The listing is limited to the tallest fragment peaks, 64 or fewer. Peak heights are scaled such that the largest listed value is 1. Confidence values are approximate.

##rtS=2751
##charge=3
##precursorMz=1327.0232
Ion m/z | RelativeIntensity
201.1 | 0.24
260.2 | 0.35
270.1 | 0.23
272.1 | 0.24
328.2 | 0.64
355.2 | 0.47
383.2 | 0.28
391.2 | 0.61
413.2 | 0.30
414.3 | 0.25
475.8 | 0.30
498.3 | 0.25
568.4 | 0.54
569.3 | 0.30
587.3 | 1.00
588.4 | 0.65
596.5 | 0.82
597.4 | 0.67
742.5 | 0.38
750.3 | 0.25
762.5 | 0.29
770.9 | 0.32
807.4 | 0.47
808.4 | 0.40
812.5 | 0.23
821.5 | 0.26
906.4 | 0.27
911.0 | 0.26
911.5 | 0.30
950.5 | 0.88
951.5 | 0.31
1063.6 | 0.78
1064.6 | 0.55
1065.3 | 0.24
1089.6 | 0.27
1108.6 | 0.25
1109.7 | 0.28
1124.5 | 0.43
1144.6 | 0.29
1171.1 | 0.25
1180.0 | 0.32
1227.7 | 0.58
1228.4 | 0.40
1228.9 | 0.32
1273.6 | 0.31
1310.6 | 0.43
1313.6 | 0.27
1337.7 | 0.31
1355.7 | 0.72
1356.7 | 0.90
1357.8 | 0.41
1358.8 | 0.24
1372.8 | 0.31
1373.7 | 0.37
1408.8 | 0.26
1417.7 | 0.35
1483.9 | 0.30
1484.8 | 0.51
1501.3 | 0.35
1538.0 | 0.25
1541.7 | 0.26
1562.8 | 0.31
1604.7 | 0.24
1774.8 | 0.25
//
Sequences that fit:
1. RILNVPQELYEKGYVKDVDDGLQAAEEVGYPVMIK [99%]
PTMs: none
Formula: C179H284N44O56S
Precursor mass error: +0.7 ppm
Intensity explained: 44%
Bond coverage: 19 of 34
Assignments: 260.2 y2; 270.1 b2; 355.2 a3; 383.2 b3; 391.2 y3; 475.8 b8++; 587.3 y5; 596.5 b5; 742.5 b12++; 750.3 y6; 770.9 b13++; 807.4 y7; 821.5 b7; 906.4 y8; 950.5 b8; 951.5 b8 M+1; 1063.6 b9; 1064.6 b9 M+1; 1273.6 b22++; 1337.7 b23++; 1355.7 b11; 1372.8 b24++; 1417.7 y13-NH3; 1483.9 b12; 1604.7 y15

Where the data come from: Sample: Homo sapiens. Conditions of this sample: strain: HEK293A; material: cells; genotype: co-transfected NTD-RRP1B and CTD-PP1g split TurboID; treatment: biotin labeling; time: 4 h biotin labeling; extract: streptavidin affinity purification, on-bead digestion. Digested with trypsin. Fragmentation by HCD; spectra measured on LTQ Orbitrap. Expect fragment mass errors of up to 0.5 m/z.